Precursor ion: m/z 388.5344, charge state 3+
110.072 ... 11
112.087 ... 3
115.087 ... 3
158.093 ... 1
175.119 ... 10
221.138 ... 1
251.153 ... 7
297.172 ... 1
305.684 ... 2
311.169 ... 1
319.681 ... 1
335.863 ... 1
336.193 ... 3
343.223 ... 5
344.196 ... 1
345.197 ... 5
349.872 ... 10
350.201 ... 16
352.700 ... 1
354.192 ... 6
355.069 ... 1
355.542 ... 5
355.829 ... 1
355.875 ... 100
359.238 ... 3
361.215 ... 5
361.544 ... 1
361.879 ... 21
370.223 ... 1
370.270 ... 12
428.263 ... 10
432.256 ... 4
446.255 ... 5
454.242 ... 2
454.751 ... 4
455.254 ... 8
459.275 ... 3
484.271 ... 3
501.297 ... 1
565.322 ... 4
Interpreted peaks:
175.12 y1 +R
359.24 y3 +AL
345.20 b1 +[+229.1629]-D
501.30 b2 +R
251.15 b2++
319.68 b3++ +H
158.09 y1-NH3
428.26 y4-H3PO4
565.32 y5-H3PO4
361.22 y6-H3PO4++
484.27 b2-NH3
311.17 b3-NH3++
354.19 b4-H3PO4++
446.26 b6-H3PO4++
355.88 p-H3PO4+++
110.07 imm. H
112.09 imm. R-NH3
Best hit: [+229.1629]-DRHS[+79.9663]ALR
Match probability: 0.98
Alternatives: n/a
Theoretical neutral mass: 1162.5811 Da; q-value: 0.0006; Protein: Solute carrier family 12 member 4 (Slc12a4, Q9JIS8); Protein positions: 955-961; Taxon: Mus musculus; Measured neutral mass: 1162.581 Da; Residues whose order the peaks leave open: A5-L6

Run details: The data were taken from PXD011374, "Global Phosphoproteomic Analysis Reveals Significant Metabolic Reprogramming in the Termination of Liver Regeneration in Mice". Organism(s): Mus musculus. The sample: material: liver; extract: phosphopeptides (IMAC enrichment). Peptides were generated by digestion with trypsin. Which instrument and fragmentation? Q Exactive Plus and HCD.